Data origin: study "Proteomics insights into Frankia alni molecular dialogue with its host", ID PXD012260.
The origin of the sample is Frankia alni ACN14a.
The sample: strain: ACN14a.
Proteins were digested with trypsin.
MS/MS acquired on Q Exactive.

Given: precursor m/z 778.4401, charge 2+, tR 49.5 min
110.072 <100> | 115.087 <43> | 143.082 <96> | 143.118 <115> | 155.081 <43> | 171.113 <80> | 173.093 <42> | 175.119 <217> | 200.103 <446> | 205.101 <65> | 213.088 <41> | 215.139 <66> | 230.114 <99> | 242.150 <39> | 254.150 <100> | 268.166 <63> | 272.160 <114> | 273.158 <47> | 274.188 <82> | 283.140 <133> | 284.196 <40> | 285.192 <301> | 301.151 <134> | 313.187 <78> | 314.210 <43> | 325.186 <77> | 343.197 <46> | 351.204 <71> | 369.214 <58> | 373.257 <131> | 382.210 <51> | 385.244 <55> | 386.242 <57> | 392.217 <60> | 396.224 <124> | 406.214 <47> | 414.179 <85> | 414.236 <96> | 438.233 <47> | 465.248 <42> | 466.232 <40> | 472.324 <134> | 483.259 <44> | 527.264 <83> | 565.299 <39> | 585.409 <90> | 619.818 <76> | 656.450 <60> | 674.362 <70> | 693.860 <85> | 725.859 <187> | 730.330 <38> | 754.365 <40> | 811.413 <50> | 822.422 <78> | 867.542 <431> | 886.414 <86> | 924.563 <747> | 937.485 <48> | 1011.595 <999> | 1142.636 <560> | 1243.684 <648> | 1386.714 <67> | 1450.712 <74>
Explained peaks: 175.119 [y1] | 274.188 [y2] | 373.257 [y3] | 472.324 [y4] | 585.409 [y5] | 656.450 [y6] | 867.542 [y8] | 924.563 [y9] | 1011.595 [y10] | 1142.636 [y11] | 1243.684 [y12] | 143.082 [b2] | 200.103 [b3] | 313.187 [b4] | 414.236 [b5] | 396.224 [b5-H2O] | 527.264 [b6-H2O] | 115.087 [a2] | 285.192 [a4] | 386.242 [a5] | 143.118 [int GL-CO] | 155.081 [int GP] | 171.113 [int GL] | 215.139 [int LT] | 242.150 [int AGL] | 254.150 [int GLT-H2O] | 272.160 [int GLT] | 283.140 [int PNA] | 284.196 [int AIV] | 343.197 [int AGLT]
Proposed peptides:
- AAGLTMSGPNAIVVVR: fairly confident, 90%
Mods: none
Formula: C67H118N20O20S
Precursor error: +6.7 ppm
Bond coverage: 13 of 15
Protein match: Threonine--tRNA ligase (thrS, Q0RTX6)
Taxon: Frankia alni
Precursor neutral mass: 1554.866 Da
Residues whose order the peaks leave open: P9-N10